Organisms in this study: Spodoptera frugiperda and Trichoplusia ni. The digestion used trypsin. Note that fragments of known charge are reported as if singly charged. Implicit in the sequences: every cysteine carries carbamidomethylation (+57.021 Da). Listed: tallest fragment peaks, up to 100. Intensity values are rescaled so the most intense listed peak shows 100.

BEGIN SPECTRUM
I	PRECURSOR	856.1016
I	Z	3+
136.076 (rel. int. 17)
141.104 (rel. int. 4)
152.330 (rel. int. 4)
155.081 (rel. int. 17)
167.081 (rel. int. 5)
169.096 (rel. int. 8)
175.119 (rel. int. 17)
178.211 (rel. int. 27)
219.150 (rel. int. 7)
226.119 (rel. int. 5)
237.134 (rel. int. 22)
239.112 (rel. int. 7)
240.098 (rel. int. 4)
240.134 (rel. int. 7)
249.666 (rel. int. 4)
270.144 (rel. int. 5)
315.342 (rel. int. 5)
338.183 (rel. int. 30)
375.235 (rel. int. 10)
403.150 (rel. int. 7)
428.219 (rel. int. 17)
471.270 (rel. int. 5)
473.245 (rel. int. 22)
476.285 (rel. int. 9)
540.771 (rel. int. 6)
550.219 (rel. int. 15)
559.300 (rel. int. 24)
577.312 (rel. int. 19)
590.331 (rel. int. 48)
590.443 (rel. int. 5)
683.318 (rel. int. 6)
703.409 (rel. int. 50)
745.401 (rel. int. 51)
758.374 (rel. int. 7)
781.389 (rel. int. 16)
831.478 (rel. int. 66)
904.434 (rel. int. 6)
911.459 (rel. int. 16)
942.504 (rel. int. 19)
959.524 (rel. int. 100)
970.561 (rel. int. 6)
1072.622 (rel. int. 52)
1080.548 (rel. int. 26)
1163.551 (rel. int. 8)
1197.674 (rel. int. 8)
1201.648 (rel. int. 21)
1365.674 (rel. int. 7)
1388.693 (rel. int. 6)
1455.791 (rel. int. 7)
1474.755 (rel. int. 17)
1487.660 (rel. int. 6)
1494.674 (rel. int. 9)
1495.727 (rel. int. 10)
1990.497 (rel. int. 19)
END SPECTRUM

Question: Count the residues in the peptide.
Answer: The peptide has 24 residues.

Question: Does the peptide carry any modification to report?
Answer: No modifications to list.

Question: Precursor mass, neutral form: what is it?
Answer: The value is 2565.283 Da, the product of (m/z − 1.00728) and 3.

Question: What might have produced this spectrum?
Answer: VHTPAAPAPSYSDAELQQLNTSLR - almost certain, 99%

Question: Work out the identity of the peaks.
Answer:
136.076 → imm. Y
141.104 → int(PA-CO)
169.096 → int(PA)
175.119 → y1
237.134 → b2
239.112 → int(HT)
240.134 → int(PAA)
270.144 → int(TPA)
338.183 → b3
375.235 → y3
403.150 → int(SDAE)
471.270 → y8-H2O²⁺
476.285 → y4
550.219 → int(PSYSD)
559.300 → b6-H2O
577.312 → b6
590.331 → y5
683.318 → b14²⁺
703.409 → y6
745.401 → b8
831.478 → y7
911.459 → y16²⁺
942.504 → y8-NH3
959.524 → y8
1072.622 → y9
1201.648 → y10
1474.755 → y13
1494.674 → b15

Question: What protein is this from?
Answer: Ubiquitin-like protein 7 (LOC113503372, A0A7E5WJV0, Trichoplusia ni), residues 83 to 106.

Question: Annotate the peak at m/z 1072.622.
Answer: Peak m/z 1072.622 -> y9: the last 9 residues (LQQLNTSLR), charge 1+.

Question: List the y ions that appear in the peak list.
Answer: y1, y3, y4, y5, y6, y7, y8, y9, y10, y13 and y16.